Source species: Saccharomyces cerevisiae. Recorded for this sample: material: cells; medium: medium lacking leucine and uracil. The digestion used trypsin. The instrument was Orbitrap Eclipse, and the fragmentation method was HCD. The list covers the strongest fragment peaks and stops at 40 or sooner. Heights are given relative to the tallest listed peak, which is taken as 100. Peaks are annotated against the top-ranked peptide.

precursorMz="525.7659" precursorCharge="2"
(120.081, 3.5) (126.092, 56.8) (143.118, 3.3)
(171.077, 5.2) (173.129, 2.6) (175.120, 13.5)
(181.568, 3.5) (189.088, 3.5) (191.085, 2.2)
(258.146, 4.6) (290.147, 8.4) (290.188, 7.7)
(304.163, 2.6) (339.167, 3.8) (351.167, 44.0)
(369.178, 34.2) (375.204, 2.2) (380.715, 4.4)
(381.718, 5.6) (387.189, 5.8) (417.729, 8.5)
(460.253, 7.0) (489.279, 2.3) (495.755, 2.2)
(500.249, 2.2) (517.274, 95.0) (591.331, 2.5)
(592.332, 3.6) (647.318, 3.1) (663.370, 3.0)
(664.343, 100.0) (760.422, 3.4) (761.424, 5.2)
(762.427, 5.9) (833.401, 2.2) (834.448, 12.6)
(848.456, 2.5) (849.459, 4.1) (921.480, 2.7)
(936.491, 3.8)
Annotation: y5 (664.343) | y4 (517.274) | Imm-K(ac)-NH3 (126.092) | b3-H2O (369.178) | y1 (175.120) | y6 (834.448) | y6++ (417.729) | y2 (290.147) | y3 (460.253) | b3 (387.189) | internal SK[Acetyl] (258.146) | a2 (189.088) | Imm-F (120.081) | Imm-K(ac) (143.118) | y5-NH3 (647.318) | y7 (921.480) | internal K[Acetyl]FG (375.204) | y4-NH3 (500.249)
Ranked matches:
#1 ESK[Acetyl]FGK[Acetyl]DR 90%
Mods: acetylation on K3 and acetylation on K6
Precursor error: +2.9 ppm
Backbone bonds with an ion: 7 of 7
Protein's organism: Saccharomyces cerevisiae
Order taken from the database: none